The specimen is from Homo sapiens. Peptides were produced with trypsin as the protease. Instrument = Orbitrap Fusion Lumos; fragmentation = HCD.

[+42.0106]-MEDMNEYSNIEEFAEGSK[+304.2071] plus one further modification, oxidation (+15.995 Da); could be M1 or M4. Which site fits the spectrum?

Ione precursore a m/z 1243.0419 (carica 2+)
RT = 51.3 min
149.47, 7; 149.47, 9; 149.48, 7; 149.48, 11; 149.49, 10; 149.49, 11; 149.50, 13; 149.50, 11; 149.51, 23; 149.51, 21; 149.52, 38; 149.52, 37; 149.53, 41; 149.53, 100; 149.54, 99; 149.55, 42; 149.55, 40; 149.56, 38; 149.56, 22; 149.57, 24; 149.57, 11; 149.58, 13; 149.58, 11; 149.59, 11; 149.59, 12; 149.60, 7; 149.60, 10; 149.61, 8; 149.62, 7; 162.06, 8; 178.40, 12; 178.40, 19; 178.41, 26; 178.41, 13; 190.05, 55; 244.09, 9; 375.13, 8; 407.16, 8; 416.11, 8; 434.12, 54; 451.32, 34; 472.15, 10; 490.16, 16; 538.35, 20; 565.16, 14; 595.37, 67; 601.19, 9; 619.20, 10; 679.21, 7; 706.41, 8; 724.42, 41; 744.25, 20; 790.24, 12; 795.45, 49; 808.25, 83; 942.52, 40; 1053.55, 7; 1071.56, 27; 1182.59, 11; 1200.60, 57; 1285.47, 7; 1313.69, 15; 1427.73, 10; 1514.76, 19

It is on M1, making the peptide [+42.0106]-M[+15.9949]EDMNEYSNIEEFAEGSK[+304.2071]. ion(s): b(1) at 190.05 and b(3) at 434.12 | fits: M1 | does not fit: M4.

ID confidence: 99%
Annotation: 808.25 = b(6) | 595.37 = y(3) | 1200.60 = y(8) | 190.05 = b(1) | 434.12 = b(3) | 795.45 = y(5) | 724.42 = y(4) | 942.52 = y(6) | 451.32 = y(1) | 1071.56 = y(7) | 744.25 = b(6)-CH4SO | 538.35 = y(2) | 1514.76 = y(11) | 490.16 = int EDMN | 1313.69 = y(9) | 565.16 = b(4) | 790.24 = b(6)-H2O | 1182.59 = y(8)-H2O | 1427.73 = y(10) | 244.09 = int NE | 706.41 = y(4)-H2O | 375.13 = int MNE | 416.11 = b(3)-H2O | 162.06 = a(1) | 407.16 = int NEY | 679.21 = b(5) | 1285.47 = b(10) | 1053.55 = y(7)-H2O